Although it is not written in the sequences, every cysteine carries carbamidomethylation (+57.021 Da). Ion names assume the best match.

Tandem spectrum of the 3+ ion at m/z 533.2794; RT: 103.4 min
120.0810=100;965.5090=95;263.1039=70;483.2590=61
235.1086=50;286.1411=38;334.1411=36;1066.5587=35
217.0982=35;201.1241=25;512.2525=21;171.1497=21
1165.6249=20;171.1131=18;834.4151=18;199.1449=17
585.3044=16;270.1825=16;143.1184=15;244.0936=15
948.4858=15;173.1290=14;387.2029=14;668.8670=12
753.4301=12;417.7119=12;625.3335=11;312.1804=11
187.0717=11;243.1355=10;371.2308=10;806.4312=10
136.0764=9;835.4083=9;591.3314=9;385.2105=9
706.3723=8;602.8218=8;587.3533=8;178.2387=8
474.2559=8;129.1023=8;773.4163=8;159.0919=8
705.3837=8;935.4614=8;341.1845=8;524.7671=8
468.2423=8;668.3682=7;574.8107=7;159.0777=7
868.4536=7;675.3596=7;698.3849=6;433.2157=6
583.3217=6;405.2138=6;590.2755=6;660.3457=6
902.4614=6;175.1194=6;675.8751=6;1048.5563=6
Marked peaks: 120.0810 is F immonium; 965.5090 is y8; 263.1039 is b2; 483.2590 is y8++; 235.1086 is a2; 286.1411 is int. DAV; 334.1411 is b3; 1066.5587 is y9; 201.1241 is int. VT; 512.2525 is y4; 171.1497 is int. VV-CO; 1165.6249 is y10; 171.1131 is int. AV; 199.1449 is int. VV; 270.1825 is int. AVV; 143.1184 is int. AV-CO; 244.0936 is int. NE; 948.4858 is y8-NH3; 173.1290 is int. VT-CO; 753.4301 is y6; 625.3335 is y5; 187.0717 is int. DA; 243.1355 is y2-H2O; 371.2308 is int. AVVT; 591.3314 is int. PDKLH; 385.2105 is int. DAVV; 474.2559 is y8-H2O++; 341.1845 is int. PDK; 668.3682 is y12++; 159.0777 is int. DA-CO; 868.4536 is y7; 583.3217 is y10++; 660.3457 is b12-H2O++; 1048.5563 is y9-H2O
Best candidate: FDAVVTPDKLHNEL
Match probability: 99%
Monoisotopic mass: 1596.8148 Da; Precursor mass error: +1.0 ppm; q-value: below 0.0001; Source protein: Calcium-transporting ATPase (sca-1, G5EEK8); Observed mass: 1596.816 Da; Residues whose order the peaks leave open: F1-D2, H11-L14

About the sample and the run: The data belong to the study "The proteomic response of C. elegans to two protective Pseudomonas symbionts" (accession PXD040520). organism=Caenorhabditis elegans. Conditions of this sample: material: whole body; genotype: wild type; treatment: Escherichia coli OP50 (control); time: 12 h post L4 (young adult); medium: peptone-free medium plates. Enzyme used for proteolysis: trypsin. Peptides were fragmented with HCD and the spectra were recorded on Orbitrap Fusion Lumos.